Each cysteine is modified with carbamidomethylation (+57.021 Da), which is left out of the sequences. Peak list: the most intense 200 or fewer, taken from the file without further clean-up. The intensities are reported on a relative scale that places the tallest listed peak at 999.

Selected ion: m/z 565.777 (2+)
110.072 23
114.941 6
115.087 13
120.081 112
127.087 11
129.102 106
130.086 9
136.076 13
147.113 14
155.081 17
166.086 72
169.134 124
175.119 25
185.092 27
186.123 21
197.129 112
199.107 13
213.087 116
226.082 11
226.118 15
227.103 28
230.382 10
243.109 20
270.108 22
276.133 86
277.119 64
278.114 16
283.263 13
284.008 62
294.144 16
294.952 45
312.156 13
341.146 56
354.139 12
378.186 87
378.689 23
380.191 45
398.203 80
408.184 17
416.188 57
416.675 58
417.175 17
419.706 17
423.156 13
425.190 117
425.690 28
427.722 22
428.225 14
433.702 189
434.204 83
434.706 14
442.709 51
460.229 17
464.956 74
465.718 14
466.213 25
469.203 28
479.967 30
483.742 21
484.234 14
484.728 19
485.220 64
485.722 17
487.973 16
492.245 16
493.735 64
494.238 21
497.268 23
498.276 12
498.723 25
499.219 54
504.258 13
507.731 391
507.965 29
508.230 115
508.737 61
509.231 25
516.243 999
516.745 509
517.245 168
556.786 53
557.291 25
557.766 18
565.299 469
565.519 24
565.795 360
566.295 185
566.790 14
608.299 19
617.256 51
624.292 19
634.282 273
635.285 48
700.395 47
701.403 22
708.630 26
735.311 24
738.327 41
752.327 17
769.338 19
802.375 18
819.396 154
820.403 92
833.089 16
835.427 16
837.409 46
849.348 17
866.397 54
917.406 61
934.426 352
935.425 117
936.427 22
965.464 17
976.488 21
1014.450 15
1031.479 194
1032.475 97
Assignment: VPDGKPENQF, 0.99
Monoisotopic mass: 1129.5404 Da
Explained intensity: 59%
Bonds covered: 7 of 9
Organism: Homo sapiens
Observed mass: 1129.539 Da
Residues whose order the peaks leave open: G4-K5, P6-E7
Peak annotations: 166.09 (y1 +F), 294.14 (y2 +Q), 408.18 (y3 +N), 634.28 (y5 +PE), 819.40 (y7 +GK), 934.43 (y8 +D), 1031.48 (y9 +P), 516.24 (y9(2+)), 197.13 (b2 +VP), 312.16 (b3 +D), 497.27 (b5 +GK), 837.41 (b8 +PEN), 965.46 (b9 +Q), 276.13 (y2-H2O), 277.12 (y2-NH3), 617.26 (y5-NH3), 802.38 (y7-NH3), 917.41 (y8-NH3), 1014.45 (y9-NH3), 507.73 (y9-NH3(2+)), 169.13 (a2), 185.09 (internal PD-CO), 186.12 (internal GK), 199.11 (internal PE-CO), 213.09 (internal PD), 227.10 (internal PE), 243.11 (internal NQ), 270.11 (internal PDG), 341.15 (internal PEN), 398.20 (internal PDGK), 469.20 (internal PENQ), 120.08 (imm. F), 498.28 (b5 isotope), 508.23 (y9-NH3(2+) isotope), 508.74 (y9-NH3(2+) 2nd isotope), 516.75 (y9(2+) isotope), 517.25 (y9(2+) 2nd isotope), 635.29 (y5 isotope), 820.40 (y7 isotope), 935.43 (y8 isotope), 936.43 (y8 2nd isotope), 1032.48 (y9 isotope)

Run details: The material is from Homo sapiens. The technique used to fragment the peptides was HCD.